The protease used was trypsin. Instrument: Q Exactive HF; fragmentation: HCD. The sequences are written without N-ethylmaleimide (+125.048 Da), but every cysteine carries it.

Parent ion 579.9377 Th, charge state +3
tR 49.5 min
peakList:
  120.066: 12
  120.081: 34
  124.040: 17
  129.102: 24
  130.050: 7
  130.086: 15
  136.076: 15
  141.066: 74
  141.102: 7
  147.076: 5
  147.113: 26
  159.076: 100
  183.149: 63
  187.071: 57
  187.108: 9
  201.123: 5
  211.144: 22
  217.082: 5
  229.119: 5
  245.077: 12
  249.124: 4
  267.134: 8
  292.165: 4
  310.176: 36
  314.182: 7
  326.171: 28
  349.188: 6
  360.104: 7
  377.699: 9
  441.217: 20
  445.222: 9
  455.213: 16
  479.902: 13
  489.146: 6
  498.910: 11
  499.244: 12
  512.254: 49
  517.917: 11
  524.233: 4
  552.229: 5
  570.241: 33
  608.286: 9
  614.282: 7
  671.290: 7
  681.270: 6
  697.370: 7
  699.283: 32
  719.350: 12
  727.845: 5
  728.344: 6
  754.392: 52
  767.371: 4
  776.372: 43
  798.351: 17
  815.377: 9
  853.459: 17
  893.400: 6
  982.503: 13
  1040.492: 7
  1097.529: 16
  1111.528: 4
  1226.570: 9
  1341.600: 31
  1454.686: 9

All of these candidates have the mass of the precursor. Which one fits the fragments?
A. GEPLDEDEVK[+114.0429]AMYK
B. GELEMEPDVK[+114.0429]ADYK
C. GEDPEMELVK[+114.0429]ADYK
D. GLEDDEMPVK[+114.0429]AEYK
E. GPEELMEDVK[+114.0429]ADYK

A
b and y ions matched to peaks: 14 for A, 4 for B, 4 for C, 2 for D and 4 for E.

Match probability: 99%
Assignments: 129.102 y1-H2O | 130.086 y1-NH3 | 136.076 immonium Y | 147.076 y2-NH3 2+ | 147.113 y1 | 159.076 a2 | 183.149 internal-PL-CO | 187.071 b2 | 201.123 internal-LD-CO | 211.144 internal-PL | 217.082 internal-DE-CO | 229.119 internal-LD | 245.077 internal-DE | 292.165 y2-H2O | 310.176 y2 | 314.182 internal-K[+114.0429]A | 326.171 internal-PLD | 360.104 internal-DED | 377.699 y5 2+ | 441.217 y3 | 445.222 internal-K[+114.0429]AM | 455.213 internal-EPLD | 489.146 internal-DEDE | 512.254 y4 | 517.917 y12 3+ | 570.241 internal-PLDED | 608.286 internal-K[+114.0429]AMY | 699.283 internal-PLDEDE | 727.845 y11 2+ | 728.344 y11 2+ isotope | 754.392 y5 | 767.371 y12-H2O 2+ | 776.372 y12 2+ | 853.459 y6 | 982.503 y7 | 1097.529 y8 | 1341.600 y10 | 1454.686 y11